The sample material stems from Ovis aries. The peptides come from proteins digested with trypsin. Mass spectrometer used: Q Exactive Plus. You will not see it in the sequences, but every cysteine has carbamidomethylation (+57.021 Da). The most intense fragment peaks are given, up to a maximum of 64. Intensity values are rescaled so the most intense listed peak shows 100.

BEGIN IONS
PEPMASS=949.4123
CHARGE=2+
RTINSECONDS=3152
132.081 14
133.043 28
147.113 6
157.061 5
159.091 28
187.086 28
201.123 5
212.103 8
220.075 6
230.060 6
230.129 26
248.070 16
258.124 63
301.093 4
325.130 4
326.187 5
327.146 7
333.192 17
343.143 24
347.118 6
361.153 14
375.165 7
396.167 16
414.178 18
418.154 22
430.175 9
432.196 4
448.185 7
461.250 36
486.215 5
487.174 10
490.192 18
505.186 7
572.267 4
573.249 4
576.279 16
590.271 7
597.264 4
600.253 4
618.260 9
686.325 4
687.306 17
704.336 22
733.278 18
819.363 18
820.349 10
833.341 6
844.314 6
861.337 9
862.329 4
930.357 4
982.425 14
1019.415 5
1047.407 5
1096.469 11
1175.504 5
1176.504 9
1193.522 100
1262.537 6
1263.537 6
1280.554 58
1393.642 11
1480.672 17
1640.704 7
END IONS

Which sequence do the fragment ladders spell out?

Precursor neutral mass is 1896.810 Da (m/z 949.4123, charge state 2+).

The y ions, taken from the C-terminus, build up from water plus a proton (19.018):
y1 147.113: +128.095 = K
y2 333.192: +186.079 = W
y? 461.250: +128.058 = possibly Q, or A + G
y? 576.279: +115.029 = D
y? 704.336: +128.057 = Q
y? 819.363: +115.027 = D
y? 982.425: +163.062 = Y
y? 1096.469: +114.044 = N
y? 1193.522: +97.053 = P
y? 1280.554: +87.032 = S
y? 1393.642: +113.088 = L/I
y? 1480.672: +87.030 = S
y? 1640.704: +160.032 = C(+57.02)
From the last y ion up to MH+: 257.11 = possibly A + W, or E + Q

b-ion series, N-terminus onward, starting at 1.007 (a proton):
b2 258.124: +257.117 = possibly A + W, or E + Q
b3 418.154: +160.030 = C(+57.02)
b4 505.186: +87.032 = S

From these steps alone: [257.117]CSLSPNYDQD[128.058]WK. Any L could be I.

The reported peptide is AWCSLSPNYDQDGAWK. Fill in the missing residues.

257.117 = AW (calculated 257.116)
128.058 = GA (calculated 128.059)
The whole peptide comes to 1896.810 Da, against 1896.810 measured.

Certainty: 0.99
Annotated peaks: Imm-C(cam) 133.043, y1 147.113, Imm-W 159.091, internal SL 201.123, internal PN 212.103, internal CS-CO 220.075, internal CS-H2O 230.060, a2 230.129, internal CS 248.070, b2 258.124, y2 333.192, internal CSL-H2O 343.143, internal WC 347.118, internal CSL 361.153, internal PNY 375.165, b3 418.154, internal DGAW 430.175, internal CSLS 448.185, y4 461.250, b4-H2O 487.174, internal PNYD 490.192, b4 505.186, y5 576.279, y10^2+ 597.264, y6-H2O 686.325, y6-NH3 687.306, y6 704.336, internal PNYDQD 733.278, y7 819.363, y8 982.425, y9 1096.469, y10-H2O 1175.504, y10-NH3 1176.504, y10 1193.522, y11-H2O 1262.537, y11-NH3 1263.537, y11 1280.554, y12 1393.642, y13 1480.672, y14 1640.704